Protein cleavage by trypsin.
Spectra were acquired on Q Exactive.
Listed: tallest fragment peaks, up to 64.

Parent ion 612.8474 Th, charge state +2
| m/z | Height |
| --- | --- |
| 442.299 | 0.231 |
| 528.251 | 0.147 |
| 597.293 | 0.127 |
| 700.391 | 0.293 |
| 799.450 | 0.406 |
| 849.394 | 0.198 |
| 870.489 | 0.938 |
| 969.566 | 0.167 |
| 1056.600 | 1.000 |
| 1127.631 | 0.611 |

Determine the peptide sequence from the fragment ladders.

The precursor m/z of 612.8474 at charge 2+ translates to a neutral mass of 1223.680 Da.

We read the y series from the C-terminus, starting from water plus a proton (19.018):
y 442.299: +423.281 = a gap, not read here
y 700.391: +258.092 = tentatively E + E
y 799.450: +99.059 = V
y 870.489: +71.039 = A
y 969.566: +99.077 = V
y 1056.600: +87.034 = S
y 1127.631: +71.031 = A
Intact peptide (MH+) less the final y ion: 97.06 = P

Combined: PASVAV<gap 258.092><gap 423.281>. These steps give only the mass of each gap.

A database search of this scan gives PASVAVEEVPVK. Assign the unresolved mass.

258.092 = EE (calculated 258.085)
423.281 = VPVK (calculated 423.285)
Peptide mass: 1223.676 Da (calculated).

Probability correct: 99%
Peak identities:
- 442.299: y4
- 700.391: y6
- 799.450: y7
- 870.489: y8
- 969.566: y9
- 1056.600: y10
- 1127.631: y11